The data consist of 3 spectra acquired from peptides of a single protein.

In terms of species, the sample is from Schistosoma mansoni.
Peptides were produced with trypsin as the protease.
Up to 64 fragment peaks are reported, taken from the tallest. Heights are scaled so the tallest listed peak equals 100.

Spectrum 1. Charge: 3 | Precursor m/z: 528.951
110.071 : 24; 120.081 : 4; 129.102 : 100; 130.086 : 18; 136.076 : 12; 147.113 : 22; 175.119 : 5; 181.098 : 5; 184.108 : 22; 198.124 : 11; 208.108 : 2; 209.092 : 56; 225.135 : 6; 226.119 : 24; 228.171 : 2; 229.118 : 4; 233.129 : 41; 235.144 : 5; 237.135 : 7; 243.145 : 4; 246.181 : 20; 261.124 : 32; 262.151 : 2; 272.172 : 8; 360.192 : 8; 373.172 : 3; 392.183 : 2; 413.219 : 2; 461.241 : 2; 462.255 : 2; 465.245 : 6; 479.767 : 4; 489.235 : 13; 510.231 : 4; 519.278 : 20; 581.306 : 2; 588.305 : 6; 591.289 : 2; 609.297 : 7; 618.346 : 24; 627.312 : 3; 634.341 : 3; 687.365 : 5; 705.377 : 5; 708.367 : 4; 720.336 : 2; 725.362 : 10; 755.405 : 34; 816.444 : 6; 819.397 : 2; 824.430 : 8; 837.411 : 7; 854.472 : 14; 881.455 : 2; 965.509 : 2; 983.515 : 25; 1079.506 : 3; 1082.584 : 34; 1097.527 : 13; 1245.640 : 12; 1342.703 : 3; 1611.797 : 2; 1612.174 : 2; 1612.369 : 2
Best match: NKPYVEVHVGSEVK (prob. 0.99)
Fragment ions: 110.071 = Imm-H | 129.102 = y1-H2O | 130.086 = y1-NH3 | 136.076 = Imm-Y | 147.113 = y1 | 225.135 = b2-H2O | 226.119 = b2-NH3 | 228.171 = y2-H2O | 229.118 = VE internal | 233.129 = PY-CO internal | 237.135 = VH internal | 243.145 = b2 | 246.181 = y2 | 261.124 = PY internal | 360.192 = PYV internal | 373.172 = VGSE internal | 392.183 = YVE internal | 462.255 = y4 | 465.245 = VEVH internal | 489.235 = PYVE internal | 519.278 = y5 | 588.305 = PYVEV internal | 618.346 = y6 | 725.362 = PYVEVH internal | 755.405 = y7 | 854.472 = y8 | 965.509 = y9-H2O | 983.515 = y9 | 1082.584 = y10 | 1245.640 = y11 | 1342.703 = y12

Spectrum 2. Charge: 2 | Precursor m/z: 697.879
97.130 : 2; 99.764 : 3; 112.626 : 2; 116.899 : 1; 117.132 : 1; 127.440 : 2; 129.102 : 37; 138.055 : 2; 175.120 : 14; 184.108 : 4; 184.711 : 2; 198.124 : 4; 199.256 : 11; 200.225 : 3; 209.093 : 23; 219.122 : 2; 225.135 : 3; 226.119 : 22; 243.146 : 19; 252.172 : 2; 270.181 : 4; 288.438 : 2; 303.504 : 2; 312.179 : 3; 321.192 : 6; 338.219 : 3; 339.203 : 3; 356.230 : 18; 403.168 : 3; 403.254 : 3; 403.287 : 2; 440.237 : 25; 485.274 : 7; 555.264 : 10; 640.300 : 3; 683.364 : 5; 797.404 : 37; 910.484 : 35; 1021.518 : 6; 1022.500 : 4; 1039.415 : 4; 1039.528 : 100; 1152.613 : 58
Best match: NKIEINKDQHR (prob. 0.99)
Fragment ions: 175.120 = y1 | 225.135 = b2-H2O | 226.119 = b2-NH3 | 243.146 = b2 | 312.179 = y2 | 338.219 = b3-H2O | 339.203 = b3-NH3 | 356.230 = b3 | 440.237 = y3 | 485.274 = b4 | 555.264 = y4 | 683.364 = y5 | 797.404 = y6 | 910.484 = y7 | 1021.518 = y8-H2O | 1022.500 = y8-NH3 | 1039.528 = y8 | 1152.613 = y9

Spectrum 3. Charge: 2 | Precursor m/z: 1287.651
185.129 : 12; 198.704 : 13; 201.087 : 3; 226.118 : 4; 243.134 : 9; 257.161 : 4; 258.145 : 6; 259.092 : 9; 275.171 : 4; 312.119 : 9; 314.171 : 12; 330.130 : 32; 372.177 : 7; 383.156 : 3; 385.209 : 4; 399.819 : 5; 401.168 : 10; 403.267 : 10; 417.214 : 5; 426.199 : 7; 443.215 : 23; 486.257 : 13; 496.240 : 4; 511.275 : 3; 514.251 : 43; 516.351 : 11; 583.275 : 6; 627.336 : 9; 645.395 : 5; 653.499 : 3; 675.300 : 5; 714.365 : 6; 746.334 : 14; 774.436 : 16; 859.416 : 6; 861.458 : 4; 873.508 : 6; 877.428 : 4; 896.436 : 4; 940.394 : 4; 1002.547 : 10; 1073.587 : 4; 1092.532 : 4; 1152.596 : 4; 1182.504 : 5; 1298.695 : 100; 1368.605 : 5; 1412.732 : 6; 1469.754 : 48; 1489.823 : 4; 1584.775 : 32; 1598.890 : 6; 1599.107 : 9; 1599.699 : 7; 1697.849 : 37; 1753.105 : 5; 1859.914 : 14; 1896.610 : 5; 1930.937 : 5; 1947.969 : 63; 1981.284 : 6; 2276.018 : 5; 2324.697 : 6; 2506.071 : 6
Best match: AIEEAISYLDGNPQAEVEELKQK (prob. 0.99)
Fragment ions: 185.129 = b2 | 201.087 = EA internal | 226.118 = PQ internal | 243.134 = IE internal | 257.161 = y2-H2O | 258.145 = y2-NH3 | 259.092 = EE internal | 275.171 = y2 | 312.119 = EEA-H2O internal | 314.171 = b3 | 330.130 = EEA internal | 372.177 = IEE internal | 403.267 = y3 | 426.199 = PQAE internal | 443.215 = b4 | 486.257 = a5 | 496.240 = b5-H2O | 514.251 = b5 | 516.351 = y4 | 627.336 = b6 | 645.395 = y5 | 714.365 = b7 | 774.436 = y6 | 859.416 = b8-H2O | 873.508 = y7 | 877.428 = b8 | 1002.547 = y8 | 1073.587 = y9 | 1298.695 = y11 | 1412.732 = y12 | 1469.754 = y13 | 1584.775 = y14 | 1930.937 = y17-NH3 | 1947.969 = y17

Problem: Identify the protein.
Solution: Putative heat shock protein 70 (Hsp70) (G4V910).

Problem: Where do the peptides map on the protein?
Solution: NKPYVEVHVGSEVK (121-134), NKIEINKDQHR (517-527), AIEEAISYLDGNPQAEVEELKQK (592-614).

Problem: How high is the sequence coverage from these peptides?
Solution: The peptides include 48 of the 648 residues of the protein (7%).